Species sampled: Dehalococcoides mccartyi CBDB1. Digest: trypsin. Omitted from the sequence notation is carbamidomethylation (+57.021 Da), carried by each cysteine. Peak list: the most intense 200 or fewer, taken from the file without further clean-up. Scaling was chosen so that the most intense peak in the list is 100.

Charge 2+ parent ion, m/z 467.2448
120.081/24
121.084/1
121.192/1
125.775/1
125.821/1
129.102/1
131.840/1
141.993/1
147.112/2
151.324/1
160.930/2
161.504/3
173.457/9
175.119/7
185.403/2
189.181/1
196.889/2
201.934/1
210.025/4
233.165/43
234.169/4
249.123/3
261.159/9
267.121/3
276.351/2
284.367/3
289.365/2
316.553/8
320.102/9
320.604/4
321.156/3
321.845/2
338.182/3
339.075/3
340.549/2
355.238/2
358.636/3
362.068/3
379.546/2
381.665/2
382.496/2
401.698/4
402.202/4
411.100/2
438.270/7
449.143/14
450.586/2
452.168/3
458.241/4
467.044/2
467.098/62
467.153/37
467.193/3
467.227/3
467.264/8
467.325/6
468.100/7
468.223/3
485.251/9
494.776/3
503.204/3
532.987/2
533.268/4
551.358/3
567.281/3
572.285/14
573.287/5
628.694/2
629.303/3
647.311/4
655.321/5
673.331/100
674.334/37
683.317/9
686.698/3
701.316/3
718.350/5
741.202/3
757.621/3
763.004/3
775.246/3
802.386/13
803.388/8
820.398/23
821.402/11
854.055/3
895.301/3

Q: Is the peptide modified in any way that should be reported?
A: No, nothing to report.

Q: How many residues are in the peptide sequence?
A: Its length is 7 residues.

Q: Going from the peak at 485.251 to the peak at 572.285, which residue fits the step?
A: With a residue mass of 87.032, serine (S) matches the gap of 87.034.

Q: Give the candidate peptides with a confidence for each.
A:
- LFTSFYR [99%]

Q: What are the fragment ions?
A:
175.119  y1 +R
338.182  y2 +Y
485.251  y3 +F
572.285  y4 +S
673.331  y5 +T
820.398  y6 +F
261.159  b2 +LF
321.156  y2-NH3
655.321  y5-H2O
802.386  y6-H2O
401.698  y6-H2O 2+
233.165  a2
458.241  prec-H2O 2+
249.123  internal FT
120.081  F immonium
121.084  F immonium M+1
234.169  a2 M+1
573.287  y4 M+1
674.334  y5 M+1
803.388  y6-H2O M+1
821.402  y6 M+1